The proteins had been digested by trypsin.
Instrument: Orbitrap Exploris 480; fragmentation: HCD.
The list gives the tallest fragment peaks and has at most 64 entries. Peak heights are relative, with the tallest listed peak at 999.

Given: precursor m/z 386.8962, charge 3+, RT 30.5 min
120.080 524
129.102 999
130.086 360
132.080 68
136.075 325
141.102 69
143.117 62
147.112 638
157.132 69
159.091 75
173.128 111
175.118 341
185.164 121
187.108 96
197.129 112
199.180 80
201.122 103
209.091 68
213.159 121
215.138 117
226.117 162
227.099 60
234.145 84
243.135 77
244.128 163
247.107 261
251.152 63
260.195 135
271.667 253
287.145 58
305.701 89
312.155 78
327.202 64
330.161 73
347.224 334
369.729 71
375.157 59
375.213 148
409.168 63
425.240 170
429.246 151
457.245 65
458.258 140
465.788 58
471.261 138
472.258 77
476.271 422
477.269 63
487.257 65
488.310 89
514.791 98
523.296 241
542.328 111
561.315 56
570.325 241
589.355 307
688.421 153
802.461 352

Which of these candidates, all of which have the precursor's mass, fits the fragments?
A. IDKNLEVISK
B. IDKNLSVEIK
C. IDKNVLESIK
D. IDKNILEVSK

(C)
Matches among the b and y ions: 8 for A, 8 for B, 11 for C and 7 for D.

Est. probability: 0.99
Peaks accounted for:
- y1, 147.112
- y2, 260.195
- y3, 347.224
- y4, 476.271
- y5, 589.355
- y6, 688.421
- y7, 802.461
- y8(2+), 465.788
- y9(2+), 523.296
- b4, 471.261
- b5, 570.325
- y1-18, 129.102
- y1-17, 130.086
- y4-18, 458.258
- y9-17(2+), 514.791
- a2, 201.122
- a5, 542.328
- NVL internal, 327.202